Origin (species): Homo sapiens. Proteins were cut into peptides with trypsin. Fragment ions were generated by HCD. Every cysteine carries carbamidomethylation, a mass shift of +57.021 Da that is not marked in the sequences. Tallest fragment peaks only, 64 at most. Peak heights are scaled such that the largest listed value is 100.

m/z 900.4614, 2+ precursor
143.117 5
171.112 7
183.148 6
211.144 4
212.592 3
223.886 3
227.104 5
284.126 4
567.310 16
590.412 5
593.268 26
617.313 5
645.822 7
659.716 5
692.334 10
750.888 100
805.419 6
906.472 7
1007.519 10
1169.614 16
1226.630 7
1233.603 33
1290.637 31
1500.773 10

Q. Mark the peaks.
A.
m/z 593.27: y5
m/z 692.33: y6
m/z 805.42: y7
m/z 906.47: y8
m/z 1007.52: y9
m/z 1233.60: y11
m/z 617.31: y11++
m/z 1290.64: y12
m/z 645.82: y12++
m/z 1500.77: y14
m/z 750.89: y14++
m/z 171.11: b2
m/z 567.31: b6
m/z 1169.61: y11-CH4SO
m/z 1226.63: y12-CH4SO
m/z 143.12: a2
m/z 183.15: int. PL-CO
m/z 211.14: int. PL
m/z 227.10: int. EP
m/z 284.13: int. GPE

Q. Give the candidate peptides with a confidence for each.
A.
* GLEPLGPETTLVSM(+15.99)SPR (prob. 99%)

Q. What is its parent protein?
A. Protein FAM181A (FAM181A, Q8N9Y4), residues 235 to 251.

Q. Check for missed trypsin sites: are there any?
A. No, none.

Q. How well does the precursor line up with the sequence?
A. From the calculated m/z, 900.4640, an error of -2.9 ppm follows.